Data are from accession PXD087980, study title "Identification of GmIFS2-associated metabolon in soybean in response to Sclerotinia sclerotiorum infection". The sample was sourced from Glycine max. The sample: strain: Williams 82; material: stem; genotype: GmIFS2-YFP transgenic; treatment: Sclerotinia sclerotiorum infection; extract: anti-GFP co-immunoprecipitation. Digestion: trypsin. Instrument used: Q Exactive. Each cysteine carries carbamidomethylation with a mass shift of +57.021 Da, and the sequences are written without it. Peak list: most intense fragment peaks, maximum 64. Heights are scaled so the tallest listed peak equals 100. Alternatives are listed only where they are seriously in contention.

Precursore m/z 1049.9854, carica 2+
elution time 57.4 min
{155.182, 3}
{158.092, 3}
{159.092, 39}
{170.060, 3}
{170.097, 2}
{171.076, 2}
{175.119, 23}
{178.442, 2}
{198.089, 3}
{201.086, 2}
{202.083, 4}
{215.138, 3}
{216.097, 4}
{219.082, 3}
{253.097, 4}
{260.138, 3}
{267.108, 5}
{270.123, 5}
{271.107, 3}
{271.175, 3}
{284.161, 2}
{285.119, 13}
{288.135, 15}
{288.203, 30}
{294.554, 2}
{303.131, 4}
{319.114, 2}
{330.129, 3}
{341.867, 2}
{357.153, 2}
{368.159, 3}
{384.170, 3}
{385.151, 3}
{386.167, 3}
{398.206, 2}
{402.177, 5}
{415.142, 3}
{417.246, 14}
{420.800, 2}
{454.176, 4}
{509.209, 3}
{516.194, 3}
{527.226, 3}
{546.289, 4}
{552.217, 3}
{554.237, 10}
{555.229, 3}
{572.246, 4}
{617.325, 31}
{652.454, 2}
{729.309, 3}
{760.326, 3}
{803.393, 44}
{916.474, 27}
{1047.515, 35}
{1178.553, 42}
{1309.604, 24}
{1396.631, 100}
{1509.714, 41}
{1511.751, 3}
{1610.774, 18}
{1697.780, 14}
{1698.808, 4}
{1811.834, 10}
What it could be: {"WTNSTISMMMLGEAEEIR": "99%"}
Mods: none
Elemental formula: C88H143N23O30S3
Calculated mass: 2097.9533 Da
Mass error: +1.4 ppm
Backbone bonds with an ion: 14 of 17
Neutral mass: 2097.956 Da
Interpreted peaks:
- 158.09: y(1)-NH3
- 159.09: immonium W
- 175.12: y(1)
- 198.09: int. TN-H2O
- 201.09: int. EA
- 202.08: int. NS
- 215.14: int. TI
- 216.10: int. TN
- 219.08: int. SM
- 260.14: a(2)
- 270.12: b(2)-H2O
- 271.18: y(2)-NH3
- 285.12: int. TNS-H2O
- 288.14: b(2)
- 288.20: y(2)
- 303.13: int. TNS
- 330.13: int. EAE
- 384.17: b(3)-H2O
- 385.15: b(3)-NH3
- 402.18: b(3)
- 417.25: y(3)
- 546.29: y(4)
- 572.25: b(5)-H2O
- 617.33: y(5)
- 803.39: y(7)
- 916.47: y(8)
- 1047.52: y(9)
- 1178.55: y(10)
- 1309.60: y(11)
- 1396.63: y(12)
- 1509.71: y(13)
- 1697.78: y(15)
- 1811.83: y(16)